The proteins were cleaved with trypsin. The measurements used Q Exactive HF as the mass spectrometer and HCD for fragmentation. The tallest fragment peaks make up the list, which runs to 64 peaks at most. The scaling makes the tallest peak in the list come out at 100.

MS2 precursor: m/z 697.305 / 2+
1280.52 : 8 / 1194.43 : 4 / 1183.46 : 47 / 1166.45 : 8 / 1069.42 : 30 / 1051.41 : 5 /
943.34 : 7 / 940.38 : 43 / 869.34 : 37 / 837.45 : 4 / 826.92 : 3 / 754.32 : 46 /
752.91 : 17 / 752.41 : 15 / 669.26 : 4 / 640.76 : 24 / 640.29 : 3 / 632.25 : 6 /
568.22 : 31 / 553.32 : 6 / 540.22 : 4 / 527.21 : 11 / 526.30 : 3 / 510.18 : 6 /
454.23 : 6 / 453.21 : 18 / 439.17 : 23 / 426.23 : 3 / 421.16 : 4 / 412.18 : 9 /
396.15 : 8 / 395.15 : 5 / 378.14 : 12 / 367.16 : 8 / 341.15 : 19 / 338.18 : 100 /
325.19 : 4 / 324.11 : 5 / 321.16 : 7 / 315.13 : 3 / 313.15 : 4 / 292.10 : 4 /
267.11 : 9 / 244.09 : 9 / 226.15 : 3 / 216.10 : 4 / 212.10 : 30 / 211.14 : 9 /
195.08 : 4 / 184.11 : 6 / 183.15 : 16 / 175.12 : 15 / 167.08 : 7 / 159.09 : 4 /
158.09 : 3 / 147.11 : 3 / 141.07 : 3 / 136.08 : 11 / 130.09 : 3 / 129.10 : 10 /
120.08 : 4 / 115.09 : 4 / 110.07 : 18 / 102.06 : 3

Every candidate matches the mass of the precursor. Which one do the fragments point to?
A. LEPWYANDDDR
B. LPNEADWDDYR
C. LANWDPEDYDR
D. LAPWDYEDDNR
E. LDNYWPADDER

Select B (LPNEADWDDYR).

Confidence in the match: near certain, 99%
Annotated peaks: 338.18 y2, 1183.46 y9, 754.32 y5, 940.38 y7, 869.34 y6, 1069.42 y8, 212.10 internal-PN, 640.76 y10++, 341.15 internal-PNE, 453.21 y3, 183.15 a2, 175.12 y1, 136.08 imm Y, 527.21 internal-PNEAD, 412.18 internal-PNEA, 211.14 b2, 244.09 internal-NE, 1166.45 y9-NH3, 1280.52 y10, 321.16 y2-NH3, 454.23 b4, 632.25 y10-NH3++, 184.11 internal-PN-CO, 1051.41 y8-H2O, 325.19 b3, 216.10 internal-NE-CO, 159.09 imm W, 640.29 b6, 426.23 a4, 102.06 imm E, 315.13 internal-NEA, 158.09 y1-NH3